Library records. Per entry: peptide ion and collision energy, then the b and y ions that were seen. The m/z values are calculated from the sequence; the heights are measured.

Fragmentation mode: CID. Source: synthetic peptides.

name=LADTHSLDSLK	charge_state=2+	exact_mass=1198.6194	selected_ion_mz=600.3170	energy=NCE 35
|| Ion m/z || Relative || Ion ||
|| 543.775 || 1000 || y10(2+) ||
|| 508.256 || 994 || y9(2+) ||
|| 853.405 || 920 || b8 ||
|| 662.372 || 871 || y6 ||
|| 799.431 || 781 || y7 ||
|| 347.229 || 719 || y3 ||
|| 1015.505 || 519 || y9 ||
|| 450.743 || 513 || y8(2+) ||
|| 1053.521 || 428 || b10 ||
|| 462.256 || 367 || y4 ||
|| 900.479 || 364 || y8 ||
|| 538.262 || 321 || b5 ||
|| 400.219 || 265 || y7(2+) ||
|| 575.340 || 187 || y5 ||
|| 401.203 || 139 || b4 ||
|| 300.155 || 123 || b3 ||
|| 470.722 || 112 || b9(2+) ||
|| 738.378 || 106 || b7 ||
|| 940.437 || 99 || b9 ||
|| 625.294 || 92 || b6 ||
|| 185.128 || 92 || b2 ||
|| 260.197 || 90 || y2 ||
|| 1086.543 || 83 || y10 ||
|| 313.151 || 48 || b6(2+) ||
|| 288.174 || 42 || y5(2+) ||
|| 427.206 || 14 || b8(2+) ||
|| 369.693 || 8 || b7(2+) ||
//

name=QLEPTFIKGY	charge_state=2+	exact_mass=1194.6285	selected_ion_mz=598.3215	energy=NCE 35
|| Ion m/z || Relative || Ion ||
|| 825.451 || 1000 || y7 ||
|| 413.229 || 884 || y7(2+) ||
|| 367.198 || 639 || y3 ||
|| 480.282 || 497 || y4 ||
|| 371.193 || 292 || b3 ||
|| 954.493 || 255 || y8 ||
|| 627.350 || 230 || y5 ||
|| 242.150 || 175 || b2 ||
|| 829.445 || 172 || b7 ||
|| 507.785 || 152 || b9(2+) ||
|| 534.292 || 129 || y9(2+) ||
|| 239.103 || 107 || y2 ||
|| 728.398 || 70 || y6 ||
|| 957.540 || 52 || b8 ||
|| 477.750 || 51 || y8(2+) ||
|| 716.361 || 45 || b6 ||
|| 182.081 || 41 || y1 ||
|| 1014.562 || 29 || b9 ||
|| 468.245 || 15 || b4 ||
|| 479.274 || 13 || b8(2+) ||
|| 1067.577 || 7 || y9 ||
|| 364.703 || 6 || y6(2+) ||
|| 314.179 || 2 || y5(2+) ||
|| 569.293 || 2 || b5 ||
//

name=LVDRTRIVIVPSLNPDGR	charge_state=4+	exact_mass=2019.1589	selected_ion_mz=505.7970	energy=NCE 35
|| Ion m/z || Relative || Ion ||
|| 731.959 || 1000 || b13(2+) ||
|| 444.220 || 906 || y4 ||
|| 675.417 || 552 || b12(2+) ||
|| 526.323 || 427 || b14(3+) ||
|| 583.374 || 408 || b10(2+) ||
|| 788.980 || 363 || b14(2+) ||
|| 583.830 || 332 || y11(2+) ||
|| 558.263 || 319 || y5 ||
|| 558.674 || 319 || b15(3+) ||
|| 222.614 || 272 || y4(2+) ||
|| 279.635 || 224 || y5(2+) ||
|| 488.308 || 137 || b13(3+) ||
|| 232.140 || 84 || y2 ||
|| 450.614 || 68 || b12(3+) ||
|| 347.167 || 66 || y3 ||
|| 533.840 || 58 || b9(2+) ||
|| 534.296 || 58 || y10(2+) ||
|| 479.284 || 57 || y13(3+) ||
|| 336.177 || 49 || y6(2+) ||
|| 741.437 || 41 || b6 ||
|| 421.603 || 25 || b11(3+) ||
|| 636.366 || 21 || y17(3+) ||
|| 671.347 || 17 || y6 ||
|| 477.298 || 17 || b8(2+) ||
|| 477.754 || 17 || y9(2+) ||
|| 603.343 || 13 || y16(3+) ||
|| 213.160 || 11 || b2 ||
|| 631.901 || 11 || b11(2+) ||
|| 640.372 || 9 || y12(2+) ||
|| 718.423 || 8 || y13(2+) ||
|| 484.288 || 7 || b4 ||
|| 175.119 || 7 || y1 ||
|| 758.379 || 6 || y7 ||
|| 389.252 || 6 || b10(3+) ||
|| 616.023 || 6 || b17(3+) ||
|| 328.187 || 5 || b3 ||
|| 855.432 || 4 || y8 ||
|| 371.222 || 4 || b6(2+) ||
|| 356.229 || 2 || b9(3+) ||
|| 285.512 || 2 || b7(3+) ||
|| 293.171 || 1 || b5(2+) ||
|| 318.535 || 1 || b8(3+) ||
|| 512.967 || 1 || y14(3+) ||
|| 837.507 || 1 || b15(2+) ||
|| 854.521 || 1 || b7 ||
|| 242.648 || 1 || b4(2+) ||
|| 174.087 || 1 || y3(2+) ||
|| 1165.742 || 1 || b10 ||
|| 904.510 || 1 || y16(2+) ||
|| 923.531 || 1 || b17(2+) ||
|| 1166.653 || 1 || y11 ||
|| 1067.584 || 1 || y10 ||
//

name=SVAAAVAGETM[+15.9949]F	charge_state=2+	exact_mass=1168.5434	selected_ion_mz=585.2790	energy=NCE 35
|| Ion m/z || Relative || Ion ||
|| 671.271 || 1000 || y6 ||
|| 499.287 || 458 || b6 ||
|| 770.339 || 438 || y7 ||
|| 1004.472 || 256 || b11 ||
|| 570.325 || 252 || b7 ||
|| 600.233 || 242 || y5 ||
|| 400.219 || 168 || b5 ||
|| 414.169 || 148 || y3 ||
|| 756.389 || 138 || b9 ||
|| 841.376 || 104 || y8 ||
|| 313.122 || 59 || y2 ||
|| 329.182 || 55 || b4 ||
|| 543.212 || 52 || y4 ||
|| 857.436 || 49 || b10 ||
|| 912.413 || 40 || y9 ||
|| 627.346 || 37 || b8 ||
|| 258.145 || 29 || b3 ||
|| 187.108 || 23 || b2 ||
|| 166.086 || 19 || y1 ||
|| 983.450 || 16 || y10 ||
|| 1082.519 || 1 || y11 ||
//

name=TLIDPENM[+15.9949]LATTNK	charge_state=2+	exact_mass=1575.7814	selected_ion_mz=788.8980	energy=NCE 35
|| Ion m/z || Relative || Ion ||
|| 1134.546 || 1000 || y10 ||
|| 567.777 || 787 || y10(2+) ||
|| 1249.573 || 609 || y11 ||
|| 681.832 || 512 || y12(2+) ||
|| 443.250 || 222 || b4 ||
|| 625.290 || 211 || y11(2+) ||
|| 463.251 || 193 || y4 ||
|| 1114.545 || 142 || b10 ||
|| 1362.657 || 118 || y12 ||
|| 534.288 || 105 || y5 ||
|| 908.451 || 84 || y8 ||
|| 362.203 || 76 || y3 ||
|| 1215.593 || 71 || b11 ||
|| 1043.508 || 70 || b9 ||
|| 647.372 || 64 || y6 ||
|| 328.223 || 57 || b3 ||
|| 930.424 || 42 || b8 ||
|| 1037.493 || 42 || y9 ||
|| 669.345 || 33 || b6 ||
|| 738.374 || 32 || y13(2+) ||
|| 1316.640 || 24 || b12 ||
|| 261.156 || 22 || y2 ||
|| 1430.683 || 18 || b13 ||
|| 540.303 || 10 || b5 ||
|| 794.408 || 9 || y7 ||
|| 519.250 || 8 || y9(2+) ||
|| 397.707 || 5 || y7(2+) ||
|| 454.729 || 1 || y8(2+) ||
|| 783.388 || 1 || b7 ||
//

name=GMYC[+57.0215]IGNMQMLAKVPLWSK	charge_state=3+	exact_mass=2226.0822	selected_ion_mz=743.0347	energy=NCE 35
|| Ion m/z || Relative || Ion ||
|| 801.928 || 1000 || y14(2+) ||
|| 938.486 || 449 || y16(2+) ||
|| 858.470 || 445 || y15(2+) ||
|| 1020.017 || 295 || y17(2+) ||
|| 625.247 || 175 || b5 ||
|| 773.418 || 108 || y13(2+) ||
|| 630.361 || 89 || y5 ||
|| 650.876 || 61 || y11(2+) ||
|| 716.396 || 52 || y12(2+) ||
|| 512.163 || 52 || b4 ||
|| 682.269 || 35 || b6 ||
|| 586.847 || 31 || y10(2+) ||
|| 352.133 || 31 || b3 ||
|| 799.372 || 21 || b14(2+) ||
|| 464.784 || 17 || y8(2+) ||
|| 521.326 || 17 || y9(2+) ||
|| 857.524 || 16 || y7 ||
|| 1040.996 || 14 || b18(2+) ||
|| 420.224 || 10 || y3 ||
|| 429.266 || 10 || y7(2+) ||
|| 1370.572 || 8 || b12 ||
|| 928.561 || 8 || y8 ||
|| 927.352 || 8 || b8 ||
|| 997.480 || 6 || b17(2+) ||
|| 847.898 || 5 || b15(2+) ||
|| 796.312 || 4 || b7 ||
|| 1186.451 || 4 || b10 ||
|| 1085.538 || 4 || y18(2+) ||
|| 1172.686 || 4 || y10 ||
|| 234.145 || 3 || y2 ||
|| 904.440 || 3 || b16(2+) ||
|| 1299.535 || 3 || b11 ||
|| 1055.411 || 3 || b9 ||
|| 533.308 || 2 || y4 ||
|| 315.684 || 1 || y5(2+) ||
|| 365.218 || 1 || y6(2+) ||
//

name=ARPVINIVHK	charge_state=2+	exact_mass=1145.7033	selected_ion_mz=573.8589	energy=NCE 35
|| Ion m/z || Relative || Ion ||
|| 863.546 || 1000 || b8 ||
|| 500.806 || 436 || b9(2+) ||
|| 919.572 || 242 || y8 ||
|| 764.478 || 176 || b7 ||
|| 1000.605 || 151 || b9 ||
|| 382.742 || 108 || b7(2+) ||
|| 383.240 || 108 || y3 ||
|| 284.172 || 108 || y2 ||
|| 228.146 || 66 || b2 ||
|| 651.394 || 63 || b6 ||
|| 432.277 || 50 || b8(2+) ||
|| 460.290 || 41 || y8(2+) ||
|| 537.351 || 36 || b5 ||
|| 424.267 || 23 || b4 ||
|| 610.367 || 20 || y5 ||
|| 723.451 || 17 || y6 ||
|| 538.340 || 17 || y9(2+) ||
|| 496.324 || 16 || y4 ||
|| 326.200 || 14 || b6(2+) ||
|| 822.520 || 4 || y7 ||
|| 269.179 || 2 || b5(2+) ||
|| 325.198 || 2 || b3 ||
|| 362.229 || 2 || y6(2+) ||
//

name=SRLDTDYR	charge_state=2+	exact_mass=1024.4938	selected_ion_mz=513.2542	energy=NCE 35
|| Ion m/z || Relative || Ion ||
|| 338.182 || 1000 || y2 ||
|| 688.326 || 952 || b6 ||
|| 472.251 || 132 || b4 ||
|| 554.257 || 83 || y4 ||
|| 782.368 || 36 || y6 ||
|| 175.119 || 27 || y1 ||
|| 851.389 || 25 || b7 ||
|| 669.284 || 16 || y5 ||
|| 244.140 || 11 || b2 ||
|| 573.299 || 7 || b5 ||
|| 357.224 || 5 || b3 ||
|| 453.209 || 4 || y3 ||
|| 469.738 || 2 || y7(2+) ||
|| 426.198 || 1 || b7(2+) ||
|| 277.632 || 1 || y4(2+) ||
|| 287.153 || 1 || b5(2+) ||
|| 938.469 || 1 || y7 ||
|| 344.667 || 1 || b6(2+) ||
|| 236.629 || 1 || b4(2+) ||
//

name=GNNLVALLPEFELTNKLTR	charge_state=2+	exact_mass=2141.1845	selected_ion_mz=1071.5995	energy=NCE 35
|| Ion m/z || Relative || Ion ||
|| 1347.727 || 1000 || y11 ||
|| 1460.811 || 252 || y12 ||
|| 1644.932 || 123 || y14 ||
|| 1573.895 || 92 || y13 ||
|| 795.472 || 66 || b8 ||
|| 822.970 || 60 || y14(2+) ||
|| 682.388 || 35 || b7 ||
|| 1121.631 || 34 || y9 ||
|| 1744.000 || 30 || y15 ||
|| 845.520 || 30 || y7 ||
|| 974.563 || 27 || y8 ||
|| 674.367 || 27 || y11(2+) ||
|| 732.436 || 25 || y6 ||
|| 787.451 || 17 || y13(2+) ||
|| 631.389 || 13 || y5 ||
|| 1250.674 || 12 || y10 ||
|| 399.199 || 11 || b4 ||
|| 498.267 || 11 || b5 ||
|| 1021.568 || 10 || b10 ||
|| 1968.080 || 9 || b18 ||
|| 569.304 || 9 || b6 ||
|| 517.346 || 9 || y4 ||
|| 1867.032 || 8 || b17 ||
|| 389.251 || 8 || y3 ||
|| 1297.679 || 7 || b12 ||
|| 929.046 || 7 || y16(2+) ||
|| 1168.636 || 6 || b11 ||
|| 1043.089 || 6 || y18(2+) ||
|| 730.909 || 5 || y12(2+) ||
|| 892.525 || 5 || b9 ||
|| 984.544 || 5 || b18(2+) ||
|| 1410.763 || 4 || b13 ||
|| 625.841 || 4 || y10(2+) ||
|| 1753.948 || 4 || b16 ||
|| 561.319 || 4 || y9(2+) ||
|| 934.020 || 4 || b17(2+) ||
|| 1511.810 || 3 || b14 ||
|| 1857.084 || 2 || y16 ||
|| 1625.853 || 2 || b15 ||
|| 877.478 || 2 || b16(2+) ||
|| 1971.127 || 1 || y17 ||
//

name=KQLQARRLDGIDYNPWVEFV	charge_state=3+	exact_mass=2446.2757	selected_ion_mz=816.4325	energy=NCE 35
|| Ion m/z || Relative || Ion ||
|| 1092.071 || 1000 || b18(2+) ||
|| 1027.550 || 831 || b17(2+) ||
|| 836.450 || 330 || b14(2+) ||
|| 978.016 || 318 || b16(2+) ||
|| 697.897 || 219 || b12(2+) ||
|| 555.331 || 95 || b9(2+) ||
|| 1165.606 || 94 || b19(2+) ||
|| 776.398 || 78 || y6 ||
|| 1160.098 || 72 || y19(2+) ||
|| 779.428 || 59 || b13(2+) ||
|| 265.155 || 44 || y2 ||
|| 884.976 || 32 || b15(2+) ||
|| 1166.675 || 27 || b10 ||
|| 1053.504 || 25 || y8 ||
|| 640.383 || 24 || b11(2+) ||
|| 679.345 || 20 || y5 ||
|| 394.197 || 19 || y3 ||
|| 1109.654 || 18 || b9 ||
|| 1096.068 || 12 || y18(2+) ||
|| 1338.636 || 12 || y11 ||
|| 725.442 || 11 || b6 ||
|| 493.266 || 10 || y4 ||
|| 890.441 || 9 || y7 ||
|| 1039.526 || 7 || y17(2+) ||
|| 975.497 || 6 || y16(2+) ||
|| 994.627 || 6 || b8 ||
|| 1394.786 || 6 || b12 ||
|| 498.303 || 5 || b4 ||
|| 1168.531 || 3 || y9 ||
|| 583.841 || 3 || b10(2+) ||
|| 881.543 || 3 || b7 ||
|| 363.224 || 3 || b6(2+) ||
|| 861.928 || 2 || y14(2+) ||
|| 257.161 || 2 || b2 ||
|| 569.341 || 2 || b5 ||
|| 441.275 || 2 || b7(2+) ||
|| 939.979 || 2 || y15(2+) ||
|| 285.174 || 2 || b5(2+) ||
|| 370.245 || 1 || b3 ||
|| 1279.759 || 1 || b11 ||
|| 1281.615 || 1 || y10 ||
|| 1566.747 || 1 || y13 ||
|| 1453.663 || 1 || y12 ||
|| 1671.893 || 1 || b14 ||
|| 1557.850 || 1 || b13 ||
//

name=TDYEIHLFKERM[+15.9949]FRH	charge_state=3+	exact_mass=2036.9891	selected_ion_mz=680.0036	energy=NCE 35
|| Ion m/z || Relative || Ion ||
|| 911.464 || 1000 || y13(2+) ||
|| 708.870 || 950 || y10(2+) ||
|| 765.412 || 789 || y11(2+) ||
|| 640.340 || 609 || y9(2+) ||
|| 829.933 || 570 || y12(2+) ||
|| 509.188 || 192 || b4 ||
|| 510.245 || 186 || b8(2+) ||
|| 510.264 || 186 || y7(2+) ||
|| 941.967 || 181 || b14(2+) ||
|| 968.978 || 145 || y14(2+) ||
|| 583.798 || 136 || y8(2+) ||
|| 622.272 || 133 || b5 ||
|| 872.415 || 91 || b7 ||
|| 380.145 || 88 || b3 ||
|| 380.169 || 88 || b6(2+) ||
|| 762.383 || 81 || y5 ||
|| 759.331 || 80 || b6 ||
|| 381.695 || 60 || y5(2+) ||
|| 217.082 || 53 || b2 ||
|| 638.814 || 50 || b10(2+) ||
|| 446.216 || 46 || y6(2+) ||
|| 1019.483 || 36 || b8 ||
|| 1019.520 || 36 || y7 ||
|| 606.282 || 23 || y4 ||
|| 716.865 || 19 || b11(2+) ||
|| 1147.578 || 18 || b9 ||
|| 891.425 || 16 || y6 ||
|| 459.246 || 15 || y3 ||
|| 790.382 || 14 || b12(2+) ||
|| 312.178 || 11 || y2 ||
|| 1276.621 || 7 || b10 ||
|| 230.127 || 2 || y3(2+) ||
|| 863.917 || 2 || b13(2+) ||
|| 1432.722 || 1 || b11 ||
|| 1166.589 || 1 || y8 ||
//

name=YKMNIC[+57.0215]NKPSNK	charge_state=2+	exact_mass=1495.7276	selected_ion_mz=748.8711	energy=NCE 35
|| Ion m/z || Relative || Ion ||
|| 1052.502 || 1000 || b8 ||
|| 847.409 || 850 || y7 ||
|| 1205.577 || 824 || y10 ||
|| 445.241 || 794 || y4 ||
|| 603.292 || 602 || y10(2+) ||
|| 675.818 || 527 || b11(2+) ||
|| 1074.536 || 505 || y9 ||
|| 650.333 || 443 || b5 ||
|| 667.339 || 438 || y11(2+) ||
|| 687.378 || 357 || y6 ||
|| 537.249 || 243 || b4 ||
|| 537.772 || 243 || y9(2+) ||
|| 292.166 || 186 || b2 ||
|| 573.336 || 179 || y5 ||
|| 423.206 || 173 || b3 ||
|| 960.493 || 169 || y8 ||
|| 924.407 || 154 || b7 ||
|| 1236.586 || 101 || b10 ||
|| 810.364 || 84 || b6 ||
|| 261.156 || 78 || y2 ||
|| 348.188 || 34 || y3 ||
|| 1333.672 || 24 || y11 ||
|| 480.750 || 24 || y8(2+) ||
|| 1350.629 || 21 || b11 ||
|| 1149.554 || 15 || b9 ||
//

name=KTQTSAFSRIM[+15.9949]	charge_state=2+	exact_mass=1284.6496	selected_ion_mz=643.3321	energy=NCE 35
|| Ion m/z || Relative || Ion ||
|| 928.456 || 1000 || y8 ||
|| 1157.562 || 952 || y10 ||
|| 827.408 || 939 || y7 ||
|| 669.339 || 727 || y5 ||
|| 1056.514 || 722 || y9 ||
|| 560.809 || 697 || b10(2+) ||
|| 740.376 || 669 || y6 ||
|| 522.270 || 494 || y4 ||
|| 504.267 || 412 || b9(2+) ||
|| 764.394 || 198 || b7 ||
|| 617.325 || 191 || b6 ||
|| 230.150 || 180 || b2 ||
|| 579.285 || 160 || y10(2+) ||
|| 435.238 || 135 || y3 ||
|| 546.288 || 110 || b5 ||
|| 279.137 || 107 || y2 ||
|| 1120.611 || 91 || b10 ||
|| 1007.527 || 90 || b9 ||
|| 459.256 || 86 || b4 ||
|| 851.426 || 66 || b8 ||
|| 358.208 || 53 || b3 ||
|| 414.208 || 19 || y7(2+) ||
|| 335.173 || 11 || y5(2+) ||
|| 464.731 || 9 || y8(2+) ||
|| 309.166 || 5 || b6(2+) ||
|| 426.217 || 5 || b8(2+) ||
//

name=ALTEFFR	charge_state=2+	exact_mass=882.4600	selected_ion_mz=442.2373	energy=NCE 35
|| Ion m/z || Relative || Ion ||
|| 699.346 || 1000 || y5 ||
|| 350.177 || 268 || y5(2+) ||
|| 185.128 || 263 || b2 ||
|| 598.298 || 136 || y4 ||
|| 469.256 || 123 || y3 ||
|| 286.176 || 99 || b3 ||
|| 322.187 || 51 || y2 ||
|| 415.219 || 48 || b4 ||
|| 562.287 || 32 || b5 ||
|| 406.719 || 22 || y6(2+) ||
|| 709.356 || 17 || b6 ||
|| 175.119 || 12 || y1 ||
|| 812.430 || 4 || y6 ||
//